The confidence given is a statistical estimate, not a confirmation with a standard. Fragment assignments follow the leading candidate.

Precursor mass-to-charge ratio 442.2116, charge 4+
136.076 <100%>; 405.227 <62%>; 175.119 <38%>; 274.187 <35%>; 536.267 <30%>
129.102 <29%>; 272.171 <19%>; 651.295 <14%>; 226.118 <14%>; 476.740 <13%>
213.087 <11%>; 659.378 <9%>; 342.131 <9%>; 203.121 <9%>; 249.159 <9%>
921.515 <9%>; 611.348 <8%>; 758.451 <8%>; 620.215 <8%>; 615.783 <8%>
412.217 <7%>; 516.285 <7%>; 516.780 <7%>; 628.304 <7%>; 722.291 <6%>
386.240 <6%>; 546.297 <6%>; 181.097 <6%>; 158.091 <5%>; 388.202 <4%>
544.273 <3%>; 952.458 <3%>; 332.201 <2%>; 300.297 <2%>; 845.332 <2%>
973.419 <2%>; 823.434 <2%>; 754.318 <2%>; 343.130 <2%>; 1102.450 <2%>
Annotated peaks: 175.12 is y1 +R, 274.19 is y2 +V, 405.23 is y3 +M, 536.27 is y4 +M, 651.30 is y5 +D, 386.24 is b3 +KEK, 611.35 is b5 +PQ, 823.43 is b7 +PD, 412.22 is b7++, 476.74 is b8++ +E, 615.78 is b10++ +YD, 158.09 is y1-NH3, 388.20 is y3-NH3, 213.09 is internal-PD, 226.12 is internal-PQ, 342.13 is internal-PDE, 620.22 is internal-PDEYD, 136.08 is Imm-Y
Peptide call: KEKPQPDEYDMMVR
Confidence in the match: 99%
PTMs: none | Theoretical neutral mass: 1764.8175 Da | Error: -0.1 ppm | Bonds covered: 9 of 13 | Protein: Nucleolar protein 14 (Nop14, Q8R3N1) | Protein positions: 243-256 | Organism: Mus musculus

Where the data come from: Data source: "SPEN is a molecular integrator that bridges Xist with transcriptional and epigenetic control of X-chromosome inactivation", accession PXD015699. The sample is from Mus musculus. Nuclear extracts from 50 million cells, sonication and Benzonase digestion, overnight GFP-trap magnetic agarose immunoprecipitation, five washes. Conditions of this sample: material: nuclear extract; extract: GFP-trap immunoprecipitate. Protein cleavage by trypsin. Recorded with HCD fragmentation (instrument: Q Exactive HF-X).